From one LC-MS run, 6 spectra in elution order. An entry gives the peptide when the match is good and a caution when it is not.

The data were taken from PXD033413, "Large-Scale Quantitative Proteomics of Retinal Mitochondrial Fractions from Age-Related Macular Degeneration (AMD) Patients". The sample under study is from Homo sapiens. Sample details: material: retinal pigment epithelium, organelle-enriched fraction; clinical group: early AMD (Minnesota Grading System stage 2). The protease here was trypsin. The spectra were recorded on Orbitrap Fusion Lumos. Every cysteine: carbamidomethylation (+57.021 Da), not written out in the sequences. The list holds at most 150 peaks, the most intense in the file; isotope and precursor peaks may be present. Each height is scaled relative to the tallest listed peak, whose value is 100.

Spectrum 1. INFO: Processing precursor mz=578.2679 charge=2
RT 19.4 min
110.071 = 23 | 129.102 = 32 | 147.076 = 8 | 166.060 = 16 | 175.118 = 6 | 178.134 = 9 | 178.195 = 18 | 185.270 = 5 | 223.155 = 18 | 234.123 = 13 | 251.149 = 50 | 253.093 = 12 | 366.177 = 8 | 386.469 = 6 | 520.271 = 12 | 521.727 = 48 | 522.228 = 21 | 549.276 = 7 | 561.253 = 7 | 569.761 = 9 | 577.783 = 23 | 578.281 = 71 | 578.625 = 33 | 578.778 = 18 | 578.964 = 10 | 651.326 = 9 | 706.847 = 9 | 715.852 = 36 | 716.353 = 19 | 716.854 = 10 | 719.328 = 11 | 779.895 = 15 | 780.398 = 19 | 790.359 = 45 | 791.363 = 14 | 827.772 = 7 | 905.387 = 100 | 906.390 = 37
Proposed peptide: LHDAQQQCR
Assignment confidence: 99%
PTMs: only the fixed ones | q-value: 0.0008 | From protein: 2-hydroxyacyl-CoA lyase 2 (ILVBL, A1L0T0) | Protein positions: 601-609 | Measured neutral mass: 1154.521 Da
Fragment annotation:
m/z 110.071: imm(H)
m/z 175.118: y1
m/z 223.155: a2
m/z 251.149: b2
m/z 253.093: int(HD)
m/z 366.177: b3
m/z 521.727: y8++
m/z 522.228: y8++ isotope
m/z 719.328: y5
m/z 790.359: y6
m/z 791.363: y6 isotope
m/z 905.387: y7
m/z 906.390: y7 isotope

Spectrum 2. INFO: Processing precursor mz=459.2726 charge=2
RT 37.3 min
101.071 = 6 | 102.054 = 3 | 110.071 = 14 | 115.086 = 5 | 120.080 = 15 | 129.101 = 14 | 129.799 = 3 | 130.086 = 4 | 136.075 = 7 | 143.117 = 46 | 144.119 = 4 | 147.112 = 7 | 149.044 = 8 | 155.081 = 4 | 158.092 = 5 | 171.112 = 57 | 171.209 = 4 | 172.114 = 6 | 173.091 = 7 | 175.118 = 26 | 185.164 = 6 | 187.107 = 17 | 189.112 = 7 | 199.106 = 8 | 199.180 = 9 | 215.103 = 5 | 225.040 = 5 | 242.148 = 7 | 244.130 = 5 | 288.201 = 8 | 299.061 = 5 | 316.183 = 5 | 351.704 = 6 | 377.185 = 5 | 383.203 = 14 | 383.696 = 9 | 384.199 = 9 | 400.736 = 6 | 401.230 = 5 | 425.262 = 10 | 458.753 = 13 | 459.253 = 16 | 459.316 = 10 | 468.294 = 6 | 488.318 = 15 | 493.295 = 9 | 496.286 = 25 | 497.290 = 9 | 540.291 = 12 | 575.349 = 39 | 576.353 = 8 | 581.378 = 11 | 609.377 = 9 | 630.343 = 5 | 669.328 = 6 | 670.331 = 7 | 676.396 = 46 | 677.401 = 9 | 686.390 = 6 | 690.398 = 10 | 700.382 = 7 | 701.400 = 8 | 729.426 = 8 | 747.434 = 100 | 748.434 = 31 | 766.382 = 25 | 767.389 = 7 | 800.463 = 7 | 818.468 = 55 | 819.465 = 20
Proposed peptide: VAATSSLLR
Assignment confidence: 99%
PTMs: none | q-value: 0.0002 | From protein: RPE-retinal G protein-coupled receptor (RGR, P47804) | Protein positions: 71-79 | Measured neutral mass: 916.531 Da
Fragment annotation:
m/z 143.117: a2
m/z 144.119: a2 isotope
m/z 155.081: int(AT-H2O)
m/z 158.092: y1-NH3
m/z 171.112: b2
m/z 172.114: b2 isotope
m/z 173.091: int(AT)
m/z 175.118: y1
m/z 242.148: b3
m/z 244.130: int(AAT)
m/z 288.201: y2
m/z 400.736: y8-H2O++
m/z 401.230: y8-NH3++
m/z 488.318: y4
m/z 575.349: y5
m/z 576.353: y5 isotope
m/z 630.343: b7
m/z 676.396: y6
m/z 677.401: y6 isotope
m/z 729.426: y7-H2O
m/z 747.434: y7
m/z 748.434: y7 isotope
m/z 800.463: y8-H2O
m/z 818.468: y8
m/z 819.465: y8 isotope

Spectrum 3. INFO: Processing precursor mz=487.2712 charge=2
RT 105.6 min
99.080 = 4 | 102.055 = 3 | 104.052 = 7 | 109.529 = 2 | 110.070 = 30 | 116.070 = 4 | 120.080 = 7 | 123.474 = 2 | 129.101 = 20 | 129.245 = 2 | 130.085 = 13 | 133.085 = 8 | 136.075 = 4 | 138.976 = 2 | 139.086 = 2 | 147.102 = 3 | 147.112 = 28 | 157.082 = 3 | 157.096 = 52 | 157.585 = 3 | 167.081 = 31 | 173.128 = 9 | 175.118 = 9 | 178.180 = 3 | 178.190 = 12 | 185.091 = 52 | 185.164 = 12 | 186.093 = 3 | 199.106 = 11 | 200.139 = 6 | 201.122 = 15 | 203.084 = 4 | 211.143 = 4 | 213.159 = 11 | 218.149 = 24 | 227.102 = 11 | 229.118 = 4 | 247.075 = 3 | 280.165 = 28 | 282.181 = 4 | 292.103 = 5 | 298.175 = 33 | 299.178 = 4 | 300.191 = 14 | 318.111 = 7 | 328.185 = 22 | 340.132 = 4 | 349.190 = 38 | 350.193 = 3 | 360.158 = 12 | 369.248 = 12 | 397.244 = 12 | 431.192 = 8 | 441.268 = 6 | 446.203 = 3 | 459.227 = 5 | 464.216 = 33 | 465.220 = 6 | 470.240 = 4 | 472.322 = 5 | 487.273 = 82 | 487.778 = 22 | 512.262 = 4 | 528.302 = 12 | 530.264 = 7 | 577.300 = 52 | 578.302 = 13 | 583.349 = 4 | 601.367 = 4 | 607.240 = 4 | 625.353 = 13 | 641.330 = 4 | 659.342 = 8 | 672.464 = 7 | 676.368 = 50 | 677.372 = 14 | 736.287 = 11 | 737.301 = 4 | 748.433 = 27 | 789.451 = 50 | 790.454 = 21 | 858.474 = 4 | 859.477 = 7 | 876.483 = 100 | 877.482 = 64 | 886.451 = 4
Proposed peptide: PSLVLDMAK
Assignment confidence: 99%
PTMs: none | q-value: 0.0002 | From protein: Retinol-binding protein 3 (RBP3, P10745) | Protein positions: 25-33 | Measured neutral mass: 972.528 Da
Fragment annotation:
m/z 104.052: imm(M)
m/z 129.101: y1-H2O
m/z 130.085: y1-NH3
m/z 147.112: y1
m/z 157.096: a2
m/z 167.081: b2-H2O
m/z 185.091: b2
m/z 185.164: int(LV-CO)
m/z 186.093: b2 isotope
m/z 200.139: y2-H2O
m/z 201.122: y2-NH3
m/z 203.084: int(MA)
m/z 213.159: int(LV)
m/z 218.149: y2
m/z 229.118: int(LD)
m/z 247.075: int(DM)
m/z 280.165: b3-H2O
m/z 282.181: int(SLV-H2O)
m/z 298.175: b3
m/z 299.178: b3 isotope
m/z 300.191: int(SLV)
m/z 318.111: int(DMA)
m/z 328.185: int(VLD)
m/z 349.190: y3
m/z 350.193: y3 isotope
m/z 360.158: int(LDM)
m/z 369.248: a4
m/z 397.244: b4
m/z 431.192: int(LDMA)
m/z 441.268: int(LVLD)
m/z 446.203: y4-H2O
m/z 459.227: int(VLDM)
m/z 464.216: y4
m/z 465.220: y4 isotope
m/z 487.273: precursor++
m/z 487.778: precursor++ isotope
m/z 577.300: y5
m/z 578.302: y5 isotope
m/z 625.353: b6
m/z 659.342: y6-NH3
m/z 676.368: y6
m/z 677.372: y6 isotope
m/z 789.451: y7
m/z 790.454: y7 isotope
m/z 858.474: y8-H2O
m/z 876.483: y8
m/z 877.482: y8 isotope

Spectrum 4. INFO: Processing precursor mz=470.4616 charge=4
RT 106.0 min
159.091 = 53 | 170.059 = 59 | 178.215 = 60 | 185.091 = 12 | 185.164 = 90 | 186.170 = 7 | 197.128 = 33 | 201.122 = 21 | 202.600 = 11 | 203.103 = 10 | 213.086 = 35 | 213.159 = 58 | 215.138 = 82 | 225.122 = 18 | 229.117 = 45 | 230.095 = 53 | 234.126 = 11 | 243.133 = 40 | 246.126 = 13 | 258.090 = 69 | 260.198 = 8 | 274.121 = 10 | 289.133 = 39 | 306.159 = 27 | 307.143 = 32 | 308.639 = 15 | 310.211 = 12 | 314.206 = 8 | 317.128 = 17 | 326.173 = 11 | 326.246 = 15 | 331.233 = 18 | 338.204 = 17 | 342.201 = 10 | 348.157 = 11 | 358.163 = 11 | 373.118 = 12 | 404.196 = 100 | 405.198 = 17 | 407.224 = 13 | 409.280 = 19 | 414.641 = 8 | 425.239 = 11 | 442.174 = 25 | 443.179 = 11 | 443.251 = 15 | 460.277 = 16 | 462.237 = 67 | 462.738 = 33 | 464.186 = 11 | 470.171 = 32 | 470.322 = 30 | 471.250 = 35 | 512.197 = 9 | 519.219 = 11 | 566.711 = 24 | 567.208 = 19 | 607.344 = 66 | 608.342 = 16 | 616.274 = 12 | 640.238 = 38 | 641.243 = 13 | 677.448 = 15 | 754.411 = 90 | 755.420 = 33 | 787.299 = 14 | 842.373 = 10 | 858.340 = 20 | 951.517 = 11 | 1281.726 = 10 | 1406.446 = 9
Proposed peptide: unknown
Measured neutral mass: 1877.817 Da

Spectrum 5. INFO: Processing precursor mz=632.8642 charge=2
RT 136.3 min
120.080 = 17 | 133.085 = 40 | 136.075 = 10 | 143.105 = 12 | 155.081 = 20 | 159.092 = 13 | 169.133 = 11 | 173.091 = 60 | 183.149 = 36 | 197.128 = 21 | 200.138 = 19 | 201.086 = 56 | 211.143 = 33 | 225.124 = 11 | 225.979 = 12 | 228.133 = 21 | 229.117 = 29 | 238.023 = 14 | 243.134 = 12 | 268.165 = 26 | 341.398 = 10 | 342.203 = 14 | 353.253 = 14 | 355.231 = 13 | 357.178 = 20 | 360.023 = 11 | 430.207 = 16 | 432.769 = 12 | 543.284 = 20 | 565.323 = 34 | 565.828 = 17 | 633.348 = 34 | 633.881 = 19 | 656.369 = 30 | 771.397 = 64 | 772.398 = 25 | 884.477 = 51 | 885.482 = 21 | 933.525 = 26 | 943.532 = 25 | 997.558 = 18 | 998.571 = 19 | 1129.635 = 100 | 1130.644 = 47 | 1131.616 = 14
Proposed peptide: LGPLLDILAD[Dehydrated]SR
Assignment confidence: 60%
Could also be: LGPLLDILADS[Dehydrated]R, probability 25%
Positional isomers that this scan does not fully resolve.
From protein: Mannosyl-oligosaccharide glucosidase (MOGS, Q13724) | Protein positions: 709-720 | Measured neutral mass: 1263.714 Da
Fragment annotation, assuming the first:
m/z 268.165: b3
m/z 342.203: int(LLD)
m/z 430.207: y4
m/z 543.284: y5
m/z 656.369: y6
m/z 771.397: y7
m/z 772.398: y7 isotope
m/z 884.477: y8
m/z 885.482: y8 isotope
m/z 997.558: y9

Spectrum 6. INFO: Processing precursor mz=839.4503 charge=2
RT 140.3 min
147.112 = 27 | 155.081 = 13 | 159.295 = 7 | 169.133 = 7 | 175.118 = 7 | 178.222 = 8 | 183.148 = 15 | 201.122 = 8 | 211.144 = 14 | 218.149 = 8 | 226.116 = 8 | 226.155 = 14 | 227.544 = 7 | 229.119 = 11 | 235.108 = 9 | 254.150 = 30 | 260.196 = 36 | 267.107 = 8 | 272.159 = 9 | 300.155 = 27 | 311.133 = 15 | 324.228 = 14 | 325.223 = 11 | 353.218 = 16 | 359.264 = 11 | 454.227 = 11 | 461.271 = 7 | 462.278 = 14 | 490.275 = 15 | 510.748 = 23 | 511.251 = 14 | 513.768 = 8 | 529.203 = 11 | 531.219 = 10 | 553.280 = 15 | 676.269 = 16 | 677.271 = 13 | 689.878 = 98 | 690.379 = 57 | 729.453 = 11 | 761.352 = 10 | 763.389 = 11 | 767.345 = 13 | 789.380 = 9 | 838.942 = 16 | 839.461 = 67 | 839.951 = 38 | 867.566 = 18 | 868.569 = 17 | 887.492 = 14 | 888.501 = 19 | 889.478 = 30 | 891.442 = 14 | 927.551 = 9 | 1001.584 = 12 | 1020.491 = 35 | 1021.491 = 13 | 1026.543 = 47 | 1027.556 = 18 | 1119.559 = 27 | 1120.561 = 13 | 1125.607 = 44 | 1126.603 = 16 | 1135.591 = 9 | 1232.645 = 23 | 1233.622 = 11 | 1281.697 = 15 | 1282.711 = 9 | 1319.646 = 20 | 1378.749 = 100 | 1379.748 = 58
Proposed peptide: [Formyl]-SALPGVVHCLQEVLK
Assignment confidence: 50%
Could also be: S[Formyl]ALPGVVHCLQEVLK, probability 40%
Positional isomers that this scan does not fully resolve.
From protein: Retinol-binding protein 3 (RBP3, P10745) | Protein positions: 324-338 | Measured neutral mass: 1676.886 Da
Fragment annotation, assuming the first:
m/z 147.112: y1
m/z 155.081: int(PG)
m/z 183.148: int(LP-CO)
m/z 201.122: int(EV-CO)
m/z 211.144: int(LP)
m/z 229.119: int(EV)
m/z 254.150: int(PGV)
m/z 260.196: y2
m/z 272.159: a3
m/z 300.155: b3
m/z 353.218: int(PGVV)
m/z 359.264: y3
m/z 454.227: b5
m/z 490.275: int(PGVVH)
m/z 513.768: y8++
m/z 531.219: int(CLQE)
m/z 689.878: y12++
m/z 690.379: y12++ isotope
m/z 729.453: y6
m/z 889.478: y7
m/z 1026.543: y8
m/z 1125.607: y9
m/z 1126.603: y9 isotope
m/z 1281.697: y11
m/z 1282.711: y11 isotope
m/z 1319.646: b12
m/z 1378.749: y12
m/z 1379.748: y12 isotope